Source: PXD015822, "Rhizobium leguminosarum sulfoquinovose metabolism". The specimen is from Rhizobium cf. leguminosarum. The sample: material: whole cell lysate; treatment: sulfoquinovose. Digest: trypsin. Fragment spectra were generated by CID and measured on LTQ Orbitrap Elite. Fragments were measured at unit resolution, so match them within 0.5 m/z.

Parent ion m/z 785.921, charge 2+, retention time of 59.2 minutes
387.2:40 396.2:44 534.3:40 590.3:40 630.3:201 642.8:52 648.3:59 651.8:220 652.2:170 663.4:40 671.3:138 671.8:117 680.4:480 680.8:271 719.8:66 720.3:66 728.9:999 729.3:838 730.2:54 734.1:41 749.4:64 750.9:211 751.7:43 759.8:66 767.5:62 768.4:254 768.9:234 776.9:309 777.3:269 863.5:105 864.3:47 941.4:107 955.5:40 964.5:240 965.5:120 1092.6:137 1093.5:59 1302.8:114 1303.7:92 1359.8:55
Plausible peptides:
- NPGPLQTNTNFIVR (99%)
Modifications: none | Calculated monoisotopic mass: 1569.8263 Da | Explained intensity: 55% | Bond coverage: 10 of 13 | Observed mass: 1569.827 Da | Residues whose order the peaks leave open: P4-L5, I12-R14
Annotated peaks: 387.2 y3; 534.3 y4; 590.3 b6-NH3; 630.3 y5-H2O; 642.8 y11-H2O++; 648.3 y5; 651.8 y11++; 671.3 y12-H2O++; 680.4 y12++; 728.9 y13++; 749.4 y6; 776.9 prec-H2O++; 863.5 y7; 864.3 y7 isotope; 964.5 y8; 965.5 y8 isotope; 1092.6 y9; 1093.5 y9 isotope; 1302.8 y11; 1303.7 y11 isotope; 1359.8 y12